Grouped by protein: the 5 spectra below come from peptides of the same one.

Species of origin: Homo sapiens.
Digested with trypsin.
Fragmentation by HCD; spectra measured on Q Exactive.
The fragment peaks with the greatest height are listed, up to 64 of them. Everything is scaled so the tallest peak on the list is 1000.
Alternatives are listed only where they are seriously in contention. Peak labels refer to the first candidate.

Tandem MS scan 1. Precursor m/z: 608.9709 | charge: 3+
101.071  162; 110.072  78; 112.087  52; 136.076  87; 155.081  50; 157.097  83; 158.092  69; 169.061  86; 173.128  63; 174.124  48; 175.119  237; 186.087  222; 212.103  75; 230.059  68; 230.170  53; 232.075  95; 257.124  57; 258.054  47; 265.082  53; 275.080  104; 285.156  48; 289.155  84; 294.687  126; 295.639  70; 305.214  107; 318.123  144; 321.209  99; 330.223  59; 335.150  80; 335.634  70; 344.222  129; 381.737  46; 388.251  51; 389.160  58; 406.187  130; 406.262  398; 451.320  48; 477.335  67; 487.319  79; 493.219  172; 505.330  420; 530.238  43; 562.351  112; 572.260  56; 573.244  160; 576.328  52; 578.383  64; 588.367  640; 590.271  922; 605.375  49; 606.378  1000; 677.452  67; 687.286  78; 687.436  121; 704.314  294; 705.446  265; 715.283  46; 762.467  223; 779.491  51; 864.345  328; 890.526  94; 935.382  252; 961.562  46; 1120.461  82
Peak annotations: b3 at 606.378, y5 at 590.271, b3-H2O at 588.367, b2 at 505.330, b1 at 406.262, y7 at 864.345, y6 at 704.314, b4 at 705.446, y8 at 935.382, y1 at 175.119, b5 at 762.467, internal GQ at 186.087, y4 at 493.219, imm Q at 101.071, y5-NH3 at 573.244, y2-NH3 at 318.123, y3 at 406.187, b4-H2O at 687.436, intact tag at 305.214, internal C[Carbamidomethyl]N at 275.080, internal AC[Carbamidomethyl] at 232.075, b6 at 890.526, internal VG at 157.097, y10 at 1120.461, y2 at 335.150, b2-H2O at 487.319, y6-NH3 at 687.286, internal NP at 212.103, y5^2+ at 295.639, y1-NH3 at 158.092, a4 at 677.452, a2 at 477.335, a3 at 578.383, y3-NH3 at 389.160, internal GQA at 257.124, y5-H2O at 572.260, imm R-NH3 at 112.087, internal VGQ at 285.156, b7 at 961.562
Interpretation: [TMTpro]-TVTVGQAC[Carbamidomethyl]NPSAC[Carbamidomethyl]R
How sure: very strong, 99%
Other possibilities: none

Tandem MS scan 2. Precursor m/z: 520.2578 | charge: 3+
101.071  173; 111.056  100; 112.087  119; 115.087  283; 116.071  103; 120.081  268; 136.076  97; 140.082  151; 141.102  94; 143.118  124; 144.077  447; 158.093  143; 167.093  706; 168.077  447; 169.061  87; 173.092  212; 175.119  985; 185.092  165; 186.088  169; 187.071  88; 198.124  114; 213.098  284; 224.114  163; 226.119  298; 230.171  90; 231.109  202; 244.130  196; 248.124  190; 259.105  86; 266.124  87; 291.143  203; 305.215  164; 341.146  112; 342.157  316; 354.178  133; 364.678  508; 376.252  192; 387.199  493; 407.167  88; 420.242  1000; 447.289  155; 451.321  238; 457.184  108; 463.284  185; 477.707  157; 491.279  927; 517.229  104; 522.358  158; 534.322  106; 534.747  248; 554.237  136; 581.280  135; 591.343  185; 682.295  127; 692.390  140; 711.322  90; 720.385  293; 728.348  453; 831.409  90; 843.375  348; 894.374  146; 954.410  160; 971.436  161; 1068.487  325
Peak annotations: b1 at 420.242, y1 at 175.119, b2 at 491.279, y5^2+ at 364.678, y3 at 387.199, y5 at 728.348, y6 at 843.375, y8 at 1068.487, internal FH[Carbamidomethyl] at 342.157, internal PQ at 226.119, imm F at 120.081, y8^2+ at 534.747, y4^2+ at 291.143, a2 at 463.284, imm Q at 101.071, intact tag at 305.215, y7 at 971.436, y7-NH3 at 954.410, y7-NH3^2+ at 477.707, y1-NH3 at 158.093, internal DFH[Carbamidomethyl]P at 554.237, y4 at 581.280, internal PQDFH[Carbamidomethyl] at 682.295, imm R-NH3 at 112.087, internal PQ-CO at 198.124, internal PQD at 341.146, internal DFH[Carbamidomethyl] at 457.184, y5-NH3 at 711.322, internal H[Carbamidomethyl]PD at 407.167
Interpretation: [TMTpro]-DAPQDFH[Carbamidomethyl]PDR
How sure: strong, 90%
Other possibilities: none

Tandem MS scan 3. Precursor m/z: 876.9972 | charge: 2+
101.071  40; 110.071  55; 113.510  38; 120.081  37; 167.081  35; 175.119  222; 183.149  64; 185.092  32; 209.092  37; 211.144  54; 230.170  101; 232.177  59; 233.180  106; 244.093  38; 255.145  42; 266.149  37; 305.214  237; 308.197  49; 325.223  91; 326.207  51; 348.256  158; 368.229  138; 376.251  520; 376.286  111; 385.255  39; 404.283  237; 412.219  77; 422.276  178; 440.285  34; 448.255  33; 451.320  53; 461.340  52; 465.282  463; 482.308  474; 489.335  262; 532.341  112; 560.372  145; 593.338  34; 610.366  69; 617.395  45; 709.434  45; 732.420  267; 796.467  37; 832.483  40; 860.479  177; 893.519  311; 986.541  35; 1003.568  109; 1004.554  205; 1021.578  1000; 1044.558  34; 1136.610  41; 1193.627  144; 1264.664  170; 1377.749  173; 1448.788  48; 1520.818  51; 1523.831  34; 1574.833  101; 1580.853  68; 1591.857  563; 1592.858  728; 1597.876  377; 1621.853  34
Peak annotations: y9 at 1021.578, b1 at 376.251, y4 at 482.308, y4-NH3 at 465.282, y8 at 893.519, b5 at 732.420, b2 at 489.335, intact tag at 305.214, y1 at 175.119, y9-NH3 at 1004.554, b6 at 860.479, y13 at 1377.749, y12 at 1264.664, a1 at 348.256, b3 at 560.372, y11 at 1193.627, y3-NH3 at 368.229, y9-H2O at 1003.568, internal QPSV at 412.219, y5 at 610.366, internal PL-CO at 183.149, internal PL at 211.144, a2 at 461.340, internal PPL at 308.197, b4 at 617.395, y6 at 709.434, y10 at 1136.610, a6 at 832.483, imm Q at 101.071, y3 at 385.255, internal DQ at 244.093, y7 at 796.467, internal PS-H2O at 167.081, b8 at 1044.558, y5-NH3 at 593.338, internal PS at 185.092
Interpretation: [TMTpro]-ALAGDQPSVQPPLR
How sure: very strong, 99%
Other possibilities: none

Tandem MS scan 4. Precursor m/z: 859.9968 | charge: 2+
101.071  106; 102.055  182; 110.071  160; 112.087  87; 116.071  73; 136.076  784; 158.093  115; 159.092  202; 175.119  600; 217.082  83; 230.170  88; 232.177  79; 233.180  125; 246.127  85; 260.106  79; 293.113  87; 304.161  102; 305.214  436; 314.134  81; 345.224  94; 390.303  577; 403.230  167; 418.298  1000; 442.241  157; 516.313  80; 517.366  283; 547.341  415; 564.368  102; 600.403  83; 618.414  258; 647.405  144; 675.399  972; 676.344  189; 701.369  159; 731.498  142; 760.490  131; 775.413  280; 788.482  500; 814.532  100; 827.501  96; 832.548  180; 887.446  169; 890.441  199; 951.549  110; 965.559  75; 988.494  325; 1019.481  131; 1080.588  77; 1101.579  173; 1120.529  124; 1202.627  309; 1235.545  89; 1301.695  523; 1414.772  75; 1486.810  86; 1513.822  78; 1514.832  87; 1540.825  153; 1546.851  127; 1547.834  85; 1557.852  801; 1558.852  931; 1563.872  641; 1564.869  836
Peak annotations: b1 at 418.298, y1 at 175.119, a1 at 390.303, y12 at 1301.695, intact tag at 305.214, y9 at 988.494, y11 at 1202.627, b2 at 517.366, b3 at 618.414, imm W at 159.092, b5 at 832.548, y10 at 1101.579, y8 at 887.446, y7 at 701.369, y4-NH3 at 442.241, b4 at 731.498, y1-NH3 at 158.093, imm Q at 101.071, b5-H2O at 814.532, y3 at 345.224, imm R-NH3 at 112.087, b3-H2O at 600.403
Interpretation: [TMTpro]-IVTITWGGQNIGR
How sure: very strong, 99%
Other possibilities: none

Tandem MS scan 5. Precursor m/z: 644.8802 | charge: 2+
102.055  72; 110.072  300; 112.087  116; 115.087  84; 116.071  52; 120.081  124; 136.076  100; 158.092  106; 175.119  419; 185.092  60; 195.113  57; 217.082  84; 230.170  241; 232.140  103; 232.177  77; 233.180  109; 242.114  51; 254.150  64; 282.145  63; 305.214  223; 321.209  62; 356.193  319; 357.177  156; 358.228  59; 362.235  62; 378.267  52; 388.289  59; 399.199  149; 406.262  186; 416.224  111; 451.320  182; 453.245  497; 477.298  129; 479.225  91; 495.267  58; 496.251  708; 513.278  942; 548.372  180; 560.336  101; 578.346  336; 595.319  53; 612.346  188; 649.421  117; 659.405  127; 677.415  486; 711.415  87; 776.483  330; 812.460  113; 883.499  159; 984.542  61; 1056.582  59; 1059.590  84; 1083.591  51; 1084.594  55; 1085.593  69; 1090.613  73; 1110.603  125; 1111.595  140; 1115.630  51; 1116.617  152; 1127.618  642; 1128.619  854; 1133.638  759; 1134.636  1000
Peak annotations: y5 at 513.278, y5-NH3 at 496.251, b4 at 677.415, y1 at 175.119, b3 at 578.346, b5 at 776.483, intact tag at 305.214, y6 at 612.346, b1 at 406.262, y9 at 883.499, y4-NH3 at 399.199, b2 at 477.298, b4-H2O at 659.405, a4 at 649.421, imm R-NH3 at 112.087, y8 at 812.460, y4 at 416.224, y1-NH3 at 158.092, y2 at 232.140, b3-H2O at 560.336, y7 at 711.415, internal PPS at 282.145, y5-H2O at 495.267, y6-NH3 at 595.319, a1 at 378.267, internal PSG at 242.114
Interpretation: [TMTpro]-TATVVPPSGR
How sure: very strong, 99%
Other possibilities: none

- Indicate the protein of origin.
  Filamin-A (FLNA, P21333).